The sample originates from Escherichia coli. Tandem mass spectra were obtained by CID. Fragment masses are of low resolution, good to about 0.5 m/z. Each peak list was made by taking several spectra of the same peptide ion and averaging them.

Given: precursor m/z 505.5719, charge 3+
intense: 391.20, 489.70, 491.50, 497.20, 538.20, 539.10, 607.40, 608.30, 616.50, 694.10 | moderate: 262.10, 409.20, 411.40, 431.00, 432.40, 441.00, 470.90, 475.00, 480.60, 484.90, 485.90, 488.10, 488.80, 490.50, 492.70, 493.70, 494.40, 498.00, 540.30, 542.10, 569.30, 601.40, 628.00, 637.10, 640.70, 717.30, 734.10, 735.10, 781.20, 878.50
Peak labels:
262.10,y2
391.20,y7++
409.20,y3
411.40,b8++
441.00,y8++
491.50,y9++
538.20,y4
539.10,y4 13C
542.10,y10++
607.40,y11++
637.10,y5
694.10,y6
734.10,b7
735.10,b7 13C
781.20,y7
Best hit: LGMMTTVSGVEM[Oxidation]SR
Est. probability: 0.99
Theoretical neutral mass: 1513.6939 Da
Bond coverage: 10 of 13
From protein: 30S ribosome-binding factor (rbfA, P0A7G2)
Order not shown by the fragments: L1-M3, S13-R14